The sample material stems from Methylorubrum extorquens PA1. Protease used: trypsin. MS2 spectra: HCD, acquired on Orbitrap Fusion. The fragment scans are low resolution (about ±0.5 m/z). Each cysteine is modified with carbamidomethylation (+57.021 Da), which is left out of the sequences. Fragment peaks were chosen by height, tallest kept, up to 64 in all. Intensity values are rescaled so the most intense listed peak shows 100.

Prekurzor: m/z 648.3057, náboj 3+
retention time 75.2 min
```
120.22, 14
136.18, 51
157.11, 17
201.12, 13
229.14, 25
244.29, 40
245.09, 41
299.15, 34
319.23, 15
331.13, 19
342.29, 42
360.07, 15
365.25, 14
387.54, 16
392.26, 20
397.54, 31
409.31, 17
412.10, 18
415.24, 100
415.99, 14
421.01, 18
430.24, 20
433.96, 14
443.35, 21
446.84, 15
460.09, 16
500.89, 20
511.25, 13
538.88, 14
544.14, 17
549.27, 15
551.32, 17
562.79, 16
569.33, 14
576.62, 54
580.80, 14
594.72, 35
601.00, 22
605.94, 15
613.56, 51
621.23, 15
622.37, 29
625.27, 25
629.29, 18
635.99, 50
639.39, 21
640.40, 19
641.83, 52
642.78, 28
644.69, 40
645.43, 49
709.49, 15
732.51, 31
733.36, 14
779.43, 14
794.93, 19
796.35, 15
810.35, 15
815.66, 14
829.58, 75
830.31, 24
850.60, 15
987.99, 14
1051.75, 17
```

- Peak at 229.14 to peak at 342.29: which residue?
  The peaks are 113.15 apart, matching leucine or isoleucine (L/I) with residue mass 113.08.

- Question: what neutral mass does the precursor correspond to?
  By the relation M = (m/z − 1.00728) × 3, M is 1941.895 Da.

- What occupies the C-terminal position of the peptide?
  Residue: lysine (K).

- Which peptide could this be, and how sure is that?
  1) LDLMYYGSGNPSTWNPK (confidence 98%)

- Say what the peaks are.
  136.18 imm. Y; 201.12 a2; 229.14 b2; 244.29 y2; 342.29 b3; 415.24 y7²⁺; 500.89 y9²⁺ or b9²⁺; 544.14 y4 or y10²⁺; 645.43 y5; 732.51 y6; 733.36 y6 M+1; 829.58 y7; 850.60 b15²⁺